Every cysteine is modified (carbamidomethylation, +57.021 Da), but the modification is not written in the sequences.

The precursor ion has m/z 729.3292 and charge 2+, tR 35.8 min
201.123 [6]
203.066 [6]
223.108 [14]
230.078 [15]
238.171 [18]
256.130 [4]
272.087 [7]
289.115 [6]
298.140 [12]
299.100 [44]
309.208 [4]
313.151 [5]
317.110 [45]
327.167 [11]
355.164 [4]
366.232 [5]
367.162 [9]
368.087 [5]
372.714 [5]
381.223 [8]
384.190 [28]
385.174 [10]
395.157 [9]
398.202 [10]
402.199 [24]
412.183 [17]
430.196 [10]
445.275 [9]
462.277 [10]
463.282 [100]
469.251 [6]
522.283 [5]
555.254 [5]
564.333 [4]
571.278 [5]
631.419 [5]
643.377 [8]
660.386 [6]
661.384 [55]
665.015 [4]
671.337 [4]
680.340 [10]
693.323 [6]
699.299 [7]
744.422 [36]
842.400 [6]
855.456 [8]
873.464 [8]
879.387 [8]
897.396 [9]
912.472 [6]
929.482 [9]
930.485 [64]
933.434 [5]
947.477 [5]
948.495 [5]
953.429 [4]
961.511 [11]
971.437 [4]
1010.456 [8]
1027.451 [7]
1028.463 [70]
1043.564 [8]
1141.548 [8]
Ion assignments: 201.123 -> int(SI); 203.066 -> int(DS); 230.078 -> b(3); 238.171 -> y(2); 256.130 -> int(TPG); 289.115 -> a(4); 299.100 -> b(4)-H2O; 309.208 -> y(3); 313.151 -> int(PGAS); 317.110 -> b(4); 327.167 -> int(TPGA); 366.232 -> y(4); 368.087 -> int(GET[Phospho]); 372.714 -> y(8)-H3PO4++; 402.199 -> a(5); 412.183 -> b(5)-H2O; 430.196 -> b(5); 445.275 -> y(5)-H2O; 463.282 -> y(5); 522.283 -> y(11)-H3PO4++; 564.333 -> y(6); 571.278 -> y(11)++; 643.377 -> y(7)-H2O; 661.384 -> y(7); 680.340 -> parent-H3PO4++; 699.299 -> b(8)-H3PO4; 744.422 -> y(8)-H3PO4; 842.400 -> y(8); 873.464 -> y(9)-H3PO4; 897.396 -> b(10)-H3PO4; 930.485 -> y(10)-H3PO4; 953.429 -> y(9)-H2O; 971.437 -> y(9); 1010.456 -> y(10)-H2O; 1028.463 -> y(10); 1043.564 -> y(11)-H3PO4; 1141.548 -> y(11)
Matches: {"GGDSIGET[Phospho]PTPGASK[Label:2H(4)]": "99%"}
PTMs: phosphorylation on T8 and a SILAC label on K15; Monoisotopic mass: 1456.6385 Da; Mass error: +3.7 ppm; Bond coverage: 11 of 14; Protein: Splicing factor 3B subunit 1 (SF3B1, O75533); Residues: 319-333; Organism: Homo sapiens; Neutral mass: 1456.644 Da; Residues whose order the peaks leave open: G1-D3, S14-K15

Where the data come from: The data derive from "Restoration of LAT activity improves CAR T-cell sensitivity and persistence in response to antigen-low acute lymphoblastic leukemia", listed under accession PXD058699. Organism(s): Homo sapiens. The sample: strain: Jurkat (CD22BBz CAR clone) co-incubated with NALM6; material: cells; time: 15 min co-incubation; extract: phosphopeptides (TiO2 and Fe-NTA enrichment); fraction: high pH fraction 11. Proteins were proteolysed with trypsin. The measurements used Q Exactive HF-X as the mass spectrometer and HCD for fragmentation.